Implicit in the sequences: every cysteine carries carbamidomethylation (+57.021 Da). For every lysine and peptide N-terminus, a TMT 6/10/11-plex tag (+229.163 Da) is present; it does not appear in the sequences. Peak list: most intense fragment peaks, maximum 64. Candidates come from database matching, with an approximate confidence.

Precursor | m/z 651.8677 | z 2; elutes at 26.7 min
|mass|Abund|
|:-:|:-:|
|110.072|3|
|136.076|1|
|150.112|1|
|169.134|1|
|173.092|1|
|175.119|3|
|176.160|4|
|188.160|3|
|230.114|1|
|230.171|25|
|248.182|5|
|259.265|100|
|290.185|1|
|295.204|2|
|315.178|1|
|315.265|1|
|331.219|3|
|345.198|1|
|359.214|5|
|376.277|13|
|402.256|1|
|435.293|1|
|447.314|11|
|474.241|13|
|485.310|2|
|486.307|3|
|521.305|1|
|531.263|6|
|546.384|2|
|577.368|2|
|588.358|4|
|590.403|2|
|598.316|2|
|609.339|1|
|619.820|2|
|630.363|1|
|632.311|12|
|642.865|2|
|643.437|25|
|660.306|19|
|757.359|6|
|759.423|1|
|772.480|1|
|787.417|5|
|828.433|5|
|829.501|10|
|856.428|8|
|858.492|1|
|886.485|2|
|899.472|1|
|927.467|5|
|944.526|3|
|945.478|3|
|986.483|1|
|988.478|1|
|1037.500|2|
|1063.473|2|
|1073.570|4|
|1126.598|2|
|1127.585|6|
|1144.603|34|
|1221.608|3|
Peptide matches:
1) EN(+0.98)GEPVAK [confident, 99%]
Mods: deamidation on N2
Monoisotopic mass: 1301.7233 Da
Matched intensity: 44%
Backbone bonds with an ion: 7 of 7
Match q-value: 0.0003
Observed mass: 1301.721 Da
Ion assignments: cleaved tag 230.171, a1 331.219, b1 359.214, y1 376.277, y2 447.314, b2 474.241, b3 531.263, y3 546.384, a4 632.311, prec-H2O²⁺ 642.865, y4 643.437, b4 660.306, b5 757.359, y5 772.480, a6 828.433, y6 829.501, b6 856.428, a7 899.472, b7 927.467, y7 944.526

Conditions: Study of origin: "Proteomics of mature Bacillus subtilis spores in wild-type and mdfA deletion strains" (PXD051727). Species: Bacillus subtilis PY79. Conditions of this sample: strain: PY79; material: mature spores; extract: high pH reversed-phase peptide fraction; fraction: 1. For digestion, trypsin was used. The spectra were recorded on Orbitrap Fusion.